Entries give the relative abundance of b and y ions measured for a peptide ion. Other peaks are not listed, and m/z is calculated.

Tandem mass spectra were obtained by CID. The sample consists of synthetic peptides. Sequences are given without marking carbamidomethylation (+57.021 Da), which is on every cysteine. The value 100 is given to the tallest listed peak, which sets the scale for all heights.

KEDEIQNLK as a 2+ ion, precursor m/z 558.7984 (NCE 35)
988.4946 100 y8+
859.4520 71 y7+
970.4840 49 b8+
615.2985 45 b5+
615.3824 45 y5+
744.4250 41 y6+
502.2144 31 b4+
502.2984 31 y4+
857.4000 24 b7+
374.2398 22 y3+
485.7456 22 b8++
373.1718 19 b3+
743.3570 18 b6+
260.1969 10 y2+
429.2036 7 b7++
258.1448 7 b2+
494.7509 4 y8++
372.1821 3 b6++
372.7162 3 y6++
430.2296 2 y7++
308.1529 1 b5++
308.1949 1 y5++
251.6108 1 b4++

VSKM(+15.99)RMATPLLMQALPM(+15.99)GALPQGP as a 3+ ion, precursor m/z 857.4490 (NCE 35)
1087.0719 100 b20++
1199.6276 22 b22++
844.4564 20 b15++
1228.1382 15 b23++
398.2034 14 y4+
883.4342 12 y9+
787.9144 11 b14++
688.3666 10 b12++
622.8463 9 b11++
1030.5298 8 b19++
752.3959 4 b13++
820.4168 4 b7+
1135.5983 4 b21++
1195.6140 3 y12+
996.5182 3 y10+
1326.6544 3 y13+
511.2875 2 y5+
786.3815 2 y8+
461.2359 2 b8++
995.0112 1 b18++
1067.5554 1 y11+
1439.7385 1 y14+
462.2381 1 b4+
1131.6013 1 b10+
639.3461 1 y7+
966.5005 1 b17++
1649.8754 1 y16+
921.4645 1 b8+
892.9828 1 b16++
582.3246 1 y6+
618.3392 1 b5+
301.1506 1 y3+
1687.9056 1 b15+
1128.5723 1 y21++
375.1935 1 b6++
749.3797 1 b6+
1244.6853 1 b11+
1503.7844 1 b13+

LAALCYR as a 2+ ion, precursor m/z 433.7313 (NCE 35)
682.3341 100 y5+
498.2129 44 y3+
185.1284 36 b2+
611.2970 33 y4+
341.6707 29 y5++
256.1656 20 b3+
753.3712 17 y6+
369.2496 13 b4+
377.1892 8 y6++
338.1823 6 y2+
175.1190 5 y1+
529.2803 5 b5+
692.3436 2 b6+
306.1521 1 y4++

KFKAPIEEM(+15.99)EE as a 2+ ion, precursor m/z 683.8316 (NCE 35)
892.3604 100 y7+
610.3050 80 b10++
963.3976 55 y8+
814.4822 43 b7+
475.3027 36 b4+
943.5247 35 b8+
1238.5609 34 y10+
1091.4926 30 y9+
404.2656 24 b3+
1090.5602 21 b9+
276.1707 19 b2+
424.1384 17 y3+
619.7841 15 y10++
277.1030 15 y2+
545.7837 14 b9++
553.1810 10 y4+
472.2660 3 b8++
795.3077 3 y6+
572.3555 2 b5+
1219.6028 2 b10+
343.2234 1 b6++
685.4396 1 b6+
407.7447 1 b7++

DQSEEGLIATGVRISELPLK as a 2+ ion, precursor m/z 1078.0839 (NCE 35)
1020.5704 100 y19++
1283.7682 54 y12+
1798.9181 49 b17+
1685.8341 33 b16+
1212.7311 30 y11+
956.5411 29 y18++
783.9825 27 y15++
1396.8522 23 y13+
357.2496 23 y3+
470.3337 22 y4+
1111.6833 22 y10+
848.5038 19 y16++
955.5935 17 y8+
913.0251 9 y17++
1566.9578 8 y15+
759.3156 8 b7+
1556.7915 6 b15+
799.4924 6 y7+
686.4083 6 y6+
1469.7594 6 b14+
872.3996 6 b8+
1356.6754 5 b13+
948.4891 5 b18++
1054.6619 5 y9+
943.4367 4 b9+
1005.0311 3 b19++
642.3877 3 y12++
1509.9363 3 y14+
698.9297 3 y13++
755.4718 3 y14++
599.3763 3 y5+
1044.4844 2 b10+
1696.0004 2 y16+
1200.5742 2 b12+
646.2314 2 b6+
843.4207 1 b16++
1912.0750 1 y18+
460.1674 1 b4+
1101.5059 1 b11+
1825.0430 1 y17+
556.3453 1 y10++
331.1248 1 b3+
589.2100 1 b5+
1895.9709 1 b18+
735.3834 1 b14++
606.8691 1 y11++

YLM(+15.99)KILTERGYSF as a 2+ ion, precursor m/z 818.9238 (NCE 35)
972.4785 100 y8+
1085.5626 54 y9+
859.3945 46 y7+
778.4532 36 b6+
680.8501 35 y11++
692.8683 27 b11++
665.3691 26 b5+
736.3843 26 b12++
1213.6576 21 y10+
629.3042 18 y5+
758.3468 16 y6+
552.2850 10 b4+
737.3922 9 y12++
424.1901 8 b3+
607.3324 8 y10++
1008.5435 6 b8+
1164.6445 5 b9+
277.1547 5 b2+
879.5009 5 b7+
1360.6930 4 y11+
611.3367 3 b10++
1384.7294 2 b11+
253.1183 1 y2+
1221.6660 1 b10+
473.2031 1 y4+
543.2849 1 y9++
416.1816 1 y3+
440.2541 1 b7++
1471.7614 1 b12+
1473.7770 1 y12+
430.2009 1 y7++
504.7754 1 b8++